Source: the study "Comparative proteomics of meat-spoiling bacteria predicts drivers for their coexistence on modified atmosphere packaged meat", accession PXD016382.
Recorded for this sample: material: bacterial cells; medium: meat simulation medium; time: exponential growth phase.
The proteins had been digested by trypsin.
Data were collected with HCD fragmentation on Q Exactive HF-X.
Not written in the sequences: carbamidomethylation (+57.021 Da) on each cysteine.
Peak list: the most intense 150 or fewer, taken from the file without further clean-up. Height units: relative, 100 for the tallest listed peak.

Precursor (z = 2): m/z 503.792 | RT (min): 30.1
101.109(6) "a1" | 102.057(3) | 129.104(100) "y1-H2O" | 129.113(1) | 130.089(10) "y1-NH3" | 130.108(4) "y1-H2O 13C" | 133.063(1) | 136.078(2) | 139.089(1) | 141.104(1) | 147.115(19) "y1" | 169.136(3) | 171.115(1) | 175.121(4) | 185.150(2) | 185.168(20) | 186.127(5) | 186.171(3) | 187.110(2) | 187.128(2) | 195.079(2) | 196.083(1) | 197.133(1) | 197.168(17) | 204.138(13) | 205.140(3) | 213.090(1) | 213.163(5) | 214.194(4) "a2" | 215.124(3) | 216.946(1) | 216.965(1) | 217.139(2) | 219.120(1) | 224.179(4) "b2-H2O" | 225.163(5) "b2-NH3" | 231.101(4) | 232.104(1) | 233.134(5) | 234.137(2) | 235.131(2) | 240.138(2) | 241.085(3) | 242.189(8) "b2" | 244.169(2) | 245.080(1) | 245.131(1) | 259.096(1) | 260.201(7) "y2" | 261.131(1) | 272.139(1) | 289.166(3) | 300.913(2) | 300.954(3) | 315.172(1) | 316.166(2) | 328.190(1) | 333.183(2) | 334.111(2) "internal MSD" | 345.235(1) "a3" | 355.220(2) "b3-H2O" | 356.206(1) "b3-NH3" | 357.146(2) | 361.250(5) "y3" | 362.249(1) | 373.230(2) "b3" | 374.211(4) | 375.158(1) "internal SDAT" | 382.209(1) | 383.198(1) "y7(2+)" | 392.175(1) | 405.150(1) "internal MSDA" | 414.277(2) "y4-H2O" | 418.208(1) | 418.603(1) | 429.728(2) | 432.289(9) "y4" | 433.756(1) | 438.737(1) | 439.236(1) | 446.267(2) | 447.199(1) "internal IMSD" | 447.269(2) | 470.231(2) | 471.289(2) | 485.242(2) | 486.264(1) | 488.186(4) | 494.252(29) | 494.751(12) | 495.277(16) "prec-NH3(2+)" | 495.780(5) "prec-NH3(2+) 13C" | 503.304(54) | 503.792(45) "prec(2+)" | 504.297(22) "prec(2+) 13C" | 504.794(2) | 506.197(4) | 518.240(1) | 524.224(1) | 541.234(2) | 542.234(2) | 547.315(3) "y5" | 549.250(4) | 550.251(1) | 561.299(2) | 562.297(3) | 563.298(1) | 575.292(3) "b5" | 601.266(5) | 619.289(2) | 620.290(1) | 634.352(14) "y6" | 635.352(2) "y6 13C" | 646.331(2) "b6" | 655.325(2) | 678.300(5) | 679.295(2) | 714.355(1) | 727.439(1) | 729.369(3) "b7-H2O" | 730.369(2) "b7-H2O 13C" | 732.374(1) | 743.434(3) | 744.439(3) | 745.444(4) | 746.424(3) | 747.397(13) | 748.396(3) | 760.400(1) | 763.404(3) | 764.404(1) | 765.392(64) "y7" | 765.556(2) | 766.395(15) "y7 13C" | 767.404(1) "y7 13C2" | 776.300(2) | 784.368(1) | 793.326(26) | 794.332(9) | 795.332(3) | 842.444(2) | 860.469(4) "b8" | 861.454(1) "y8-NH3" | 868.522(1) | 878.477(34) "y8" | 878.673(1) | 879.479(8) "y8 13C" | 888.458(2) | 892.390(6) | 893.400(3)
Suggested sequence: KIMSDATLK [99%]
Mods: none
Matched intensity: 52%
Cleavages seen: 8 of 8
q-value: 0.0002
Species: Brochothrix thermosphacta
Neutral mass: 1005.569 Da